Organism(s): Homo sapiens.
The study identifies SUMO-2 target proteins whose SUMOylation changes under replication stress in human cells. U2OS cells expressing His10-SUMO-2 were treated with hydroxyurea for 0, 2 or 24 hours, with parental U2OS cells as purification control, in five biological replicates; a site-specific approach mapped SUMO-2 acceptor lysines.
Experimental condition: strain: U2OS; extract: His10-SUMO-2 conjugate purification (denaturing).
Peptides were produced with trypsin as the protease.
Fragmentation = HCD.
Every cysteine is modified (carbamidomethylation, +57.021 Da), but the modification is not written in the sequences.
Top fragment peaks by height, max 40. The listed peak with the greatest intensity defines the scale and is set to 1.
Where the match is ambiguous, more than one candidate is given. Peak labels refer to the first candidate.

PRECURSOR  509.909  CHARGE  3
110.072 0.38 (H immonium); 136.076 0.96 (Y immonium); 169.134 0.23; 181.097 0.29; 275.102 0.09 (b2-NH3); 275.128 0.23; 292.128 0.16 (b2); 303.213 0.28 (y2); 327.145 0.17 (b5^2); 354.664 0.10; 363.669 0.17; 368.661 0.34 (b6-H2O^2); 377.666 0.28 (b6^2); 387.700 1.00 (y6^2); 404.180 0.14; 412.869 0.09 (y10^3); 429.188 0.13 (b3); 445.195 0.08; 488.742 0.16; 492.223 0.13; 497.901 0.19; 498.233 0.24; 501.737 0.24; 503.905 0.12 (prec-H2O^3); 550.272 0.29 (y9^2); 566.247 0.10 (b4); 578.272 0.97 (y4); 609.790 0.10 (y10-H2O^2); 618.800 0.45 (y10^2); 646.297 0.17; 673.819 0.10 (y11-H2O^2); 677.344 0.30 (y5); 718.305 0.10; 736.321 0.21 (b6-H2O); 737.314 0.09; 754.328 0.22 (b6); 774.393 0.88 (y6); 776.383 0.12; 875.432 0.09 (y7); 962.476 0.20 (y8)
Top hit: YQHHSTPVCDRK
ID confidence: high
Molecular formula: C64H98N22O20S
Matched intensity: 75%
Bonds covered: 8 of 11
Taxon: Homo sapiens
Observed mass: 1526.705 Da